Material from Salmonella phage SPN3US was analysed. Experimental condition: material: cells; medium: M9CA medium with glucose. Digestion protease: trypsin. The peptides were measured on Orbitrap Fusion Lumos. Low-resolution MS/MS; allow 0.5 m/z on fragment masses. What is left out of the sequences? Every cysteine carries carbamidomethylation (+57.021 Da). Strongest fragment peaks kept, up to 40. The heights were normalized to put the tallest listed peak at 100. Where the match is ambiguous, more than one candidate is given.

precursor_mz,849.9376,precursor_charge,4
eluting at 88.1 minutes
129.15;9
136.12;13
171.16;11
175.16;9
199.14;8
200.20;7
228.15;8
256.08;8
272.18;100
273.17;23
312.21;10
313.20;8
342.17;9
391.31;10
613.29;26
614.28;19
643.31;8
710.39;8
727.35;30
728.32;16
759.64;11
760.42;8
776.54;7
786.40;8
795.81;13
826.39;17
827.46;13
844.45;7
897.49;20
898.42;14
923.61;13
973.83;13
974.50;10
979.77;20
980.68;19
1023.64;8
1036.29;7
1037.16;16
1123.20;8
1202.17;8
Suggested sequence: (+26.02)-TADGKDYLVVATTRPETILGDTGVAVNPEDPR
Estimated confidence: very low
Alternative assignments: (+26.02)-TADGKDYLVVATTRPETLLGDTGVAVNPEDPR (very low)
Precursor neutral mass: 3395.721 Da
Peak labels (best match):
272.18 y2+
727.35 y6+
613.29 y5+
897.49 y8+
979.77 b18++
826.39 y7+
728.32 y6+ isotope
898.42 y8+ isotope
136.12 immonium Y
759.64 b14++
171.16 a2+
175.16 y1+
199.14 b2+
1036.29 b19++